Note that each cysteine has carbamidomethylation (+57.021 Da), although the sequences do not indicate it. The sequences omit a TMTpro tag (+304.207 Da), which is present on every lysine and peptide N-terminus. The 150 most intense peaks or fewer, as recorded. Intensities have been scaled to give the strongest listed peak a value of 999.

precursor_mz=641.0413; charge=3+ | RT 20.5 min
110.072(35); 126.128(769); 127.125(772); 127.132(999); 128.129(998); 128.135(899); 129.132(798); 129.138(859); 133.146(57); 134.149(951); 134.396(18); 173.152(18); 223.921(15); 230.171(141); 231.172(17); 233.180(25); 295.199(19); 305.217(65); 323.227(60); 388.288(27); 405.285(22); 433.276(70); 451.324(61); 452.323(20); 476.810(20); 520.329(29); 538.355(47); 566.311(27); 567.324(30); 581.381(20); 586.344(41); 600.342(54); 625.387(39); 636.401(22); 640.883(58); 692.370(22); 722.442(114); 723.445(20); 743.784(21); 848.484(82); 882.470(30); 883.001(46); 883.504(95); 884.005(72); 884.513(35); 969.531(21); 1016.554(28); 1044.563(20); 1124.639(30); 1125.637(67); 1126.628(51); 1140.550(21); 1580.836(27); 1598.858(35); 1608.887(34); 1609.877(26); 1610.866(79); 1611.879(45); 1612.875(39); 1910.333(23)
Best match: KSGASCPSSK [99%]
Formula: C63[13C]21H144N16[15N]6O25S
Explained intensity: 83%
Bond coverage: 6 of 9
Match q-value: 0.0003
Observed mass: 1920.102 Da
Matched peaks: 126.128 reporter ion, 127.125 reporter ion, 127.132 reporter ion, 128.129 reporter ion, 128.135 reporter ion, 129.132 reporter ion, 129.138 reporter ion, 133.146 reporter ion, 134.149 reporter ion, 305.217 intact tag, 451.324 y1, 452.323 y1 M+1, 476.810 b4++, 520.329 b5++, 538.355 y2, 600.342 b6++, 625.387 y3, 722.442 y4, 723.445 y4 M+1, 882.470 y5

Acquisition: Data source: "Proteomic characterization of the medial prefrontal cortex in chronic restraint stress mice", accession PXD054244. Organism(s): Mus musculus. Experimental condition: material: medial prefrontal cortex. The enzyme used for digestion was trypsin. Instrument of acquisition: Orbitrap Fusion Lumos.